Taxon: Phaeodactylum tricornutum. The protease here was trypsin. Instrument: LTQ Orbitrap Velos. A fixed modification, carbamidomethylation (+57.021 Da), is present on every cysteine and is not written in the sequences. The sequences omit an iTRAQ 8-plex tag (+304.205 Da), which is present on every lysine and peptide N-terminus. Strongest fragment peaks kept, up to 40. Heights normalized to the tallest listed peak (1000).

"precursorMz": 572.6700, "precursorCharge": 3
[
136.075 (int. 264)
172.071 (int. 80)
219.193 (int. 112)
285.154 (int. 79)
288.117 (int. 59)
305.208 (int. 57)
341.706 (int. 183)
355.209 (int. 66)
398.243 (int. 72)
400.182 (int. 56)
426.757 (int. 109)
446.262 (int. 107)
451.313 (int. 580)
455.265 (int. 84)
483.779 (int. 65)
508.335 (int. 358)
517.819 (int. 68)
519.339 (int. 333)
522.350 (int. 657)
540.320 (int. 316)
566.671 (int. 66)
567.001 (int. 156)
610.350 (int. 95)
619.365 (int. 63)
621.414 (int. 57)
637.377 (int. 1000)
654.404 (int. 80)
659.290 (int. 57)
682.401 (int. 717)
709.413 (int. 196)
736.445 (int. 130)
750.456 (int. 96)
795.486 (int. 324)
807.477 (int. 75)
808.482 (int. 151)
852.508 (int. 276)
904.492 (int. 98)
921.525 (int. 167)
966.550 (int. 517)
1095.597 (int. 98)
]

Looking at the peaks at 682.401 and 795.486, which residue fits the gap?
The gap equals 113.085 and corresponds to leucine or isoleucine (L/I), which has a residue mass of 113.084.

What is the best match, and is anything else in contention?
TLYLGNLDAK
Confidence: 90%

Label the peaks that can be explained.
637.377 is y3 | 682.401 is b3 | 522.350 is y2 | 451.313 is y1 | 966.550 is b6 | 519.339 is b2 | 795.486 is b4 | 852.508 is b5 | 136.075 is imm. Y | 921.525 is y6 | 567.001 is p-17^3+ | 904.492 is y6-17 | 750.456 is y4 | 172.071 is int GN | 654.404 is a3 | 285.154 is int LGN | 566.671 is p-18^3+ | 619.365 is y3-18 | 305.208 is intact tag | 400.182 is int GNLD

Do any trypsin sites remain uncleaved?
Count: 0.

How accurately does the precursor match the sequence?
The expected m/z is 572.6766, making the error -11.5 ppm.